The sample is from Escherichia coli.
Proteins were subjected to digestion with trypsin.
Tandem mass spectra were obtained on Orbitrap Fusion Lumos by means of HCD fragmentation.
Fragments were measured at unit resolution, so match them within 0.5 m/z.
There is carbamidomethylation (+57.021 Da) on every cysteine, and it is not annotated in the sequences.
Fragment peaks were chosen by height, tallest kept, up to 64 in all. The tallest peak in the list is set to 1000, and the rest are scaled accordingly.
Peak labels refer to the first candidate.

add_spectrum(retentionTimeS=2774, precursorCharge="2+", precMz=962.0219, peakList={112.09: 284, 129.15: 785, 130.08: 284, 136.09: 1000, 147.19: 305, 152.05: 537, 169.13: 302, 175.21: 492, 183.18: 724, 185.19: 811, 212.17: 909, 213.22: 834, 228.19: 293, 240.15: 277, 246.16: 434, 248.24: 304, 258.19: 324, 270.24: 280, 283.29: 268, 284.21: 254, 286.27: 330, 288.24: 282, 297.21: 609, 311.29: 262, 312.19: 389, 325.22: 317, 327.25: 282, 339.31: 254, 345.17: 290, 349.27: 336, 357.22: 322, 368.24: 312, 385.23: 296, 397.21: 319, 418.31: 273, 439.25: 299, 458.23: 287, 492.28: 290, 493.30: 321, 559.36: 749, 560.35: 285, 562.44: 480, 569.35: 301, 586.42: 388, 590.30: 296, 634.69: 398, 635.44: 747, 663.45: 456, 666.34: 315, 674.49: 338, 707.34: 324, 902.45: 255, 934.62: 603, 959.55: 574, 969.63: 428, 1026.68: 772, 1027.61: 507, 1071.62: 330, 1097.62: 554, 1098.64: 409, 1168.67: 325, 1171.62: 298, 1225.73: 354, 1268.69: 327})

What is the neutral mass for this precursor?
1922.029 Da. Working: subtract the proton mass 1.00728 from the m/z, then multiply by 2.

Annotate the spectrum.
y1 175.21
a2 185.19
y2-H2O 228.19
y2 246.16
y5 559.36
y5 iso1 560.35
y6 674.49
y9 969.63
y10 1026.68
y10 iso1 1027.61
y11 1097.62
y11 iso1 1098.64
y12 1168.67
y13 1225.73

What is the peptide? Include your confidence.
LVINSGNGAAGPVVDAIEAR
Confidence: 0.99
Runners-up: none close

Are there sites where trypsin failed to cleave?
None.

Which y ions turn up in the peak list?
y1, y2, y5, y6, y9, y10, y11, y12 and y13.

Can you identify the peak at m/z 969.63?
Peak at m/z 969.63, assigned y9: the last 9 residues (PVVDAIEAR), charge 1+.